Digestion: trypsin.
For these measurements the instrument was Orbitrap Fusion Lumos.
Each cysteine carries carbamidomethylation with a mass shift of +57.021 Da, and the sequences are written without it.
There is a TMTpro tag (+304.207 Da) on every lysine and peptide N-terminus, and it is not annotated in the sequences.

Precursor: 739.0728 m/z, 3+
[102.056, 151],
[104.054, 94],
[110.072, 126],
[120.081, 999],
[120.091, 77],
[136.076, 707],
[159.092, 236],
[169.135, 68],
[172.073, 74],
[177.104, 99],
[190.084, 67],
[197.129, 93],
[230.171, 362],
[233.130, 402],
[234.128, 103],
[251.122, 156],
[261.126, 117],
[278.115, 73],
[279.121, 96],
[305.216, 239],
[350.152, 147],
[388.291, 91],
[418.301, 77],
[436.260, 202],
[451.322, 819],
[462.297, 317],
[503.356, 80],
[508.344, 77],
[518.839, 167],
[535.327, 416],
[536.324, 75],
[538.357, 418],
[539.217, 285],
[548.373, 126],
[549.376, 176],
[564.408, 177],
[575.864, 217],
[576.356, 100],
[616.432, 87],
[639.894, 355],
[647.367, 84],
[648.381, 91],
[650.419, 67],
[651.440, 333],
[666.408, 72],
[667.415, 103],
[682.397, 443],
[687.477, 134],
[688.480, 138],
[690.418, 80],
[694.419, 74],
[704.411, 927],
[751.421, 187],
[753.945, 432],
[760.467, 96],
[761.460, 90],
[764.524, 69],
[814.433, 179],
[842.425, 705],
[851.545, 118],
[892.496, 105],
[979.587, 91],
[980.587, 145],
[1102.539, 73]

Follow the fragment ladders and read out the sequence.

The neutral mass calculated from the precursor m/z 739.0728 and charge 3+ is 2214.197 Da.

y series, C-terminal end first, starting from the mass of water plus a proton (19.018):
y1 451.322: +432.304 = K(+304.21)
y2 538.357: +87.035 = S
y3 651.440: +113.083 = L/I
y4 764.524: +113.084 = L/I
Beyond the last y ion, up to the whole peptide (MH+): 1450.68 = a gap (residues unknown)

Here is the b series, read from the N-terminus and starting from a proton (1.007):
b1 436.260: +435.253 = M with the terminal +304.21
b2 535.327: +99.067 = V
b3 682.397: +147.070 = F
b4 842.425: +160.028 = C(+57.02)
b6 1102.539: +260.114 = a gap, perhaps L/I + M(+15.99), or P + Y

Across the two ladders, b 1102.539 to the complement of y 764.524: 349.15 = a gap, perhaps W + Y

That gives MVFC<gap 260.114><gap 349.15>LLSK; these steps do not settle the rest. Read L as L or I.

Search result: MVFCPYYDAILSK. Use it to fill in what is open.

- PY: calculated 260.116, observed 260.114
- YDA: calculated 349.127, observed 349.15
Calculated mass 2214.171 Da; observed 2214.197 Da.

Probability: 90%
What each peak is: 104.05 is imm. M, 120.08 is imm. F, 136.08 is imm. Y, 305.22 is cleaved tag, 436.26 is b1, 451.32 is y1, 535.33 is b2, 538.36 is y2, 539.22 is internal PYYD, 651.44 is y3, 682.40 is b3, 764.52 is y4, 814.43 is a4, 842.43 is b4, 1102.54 is b6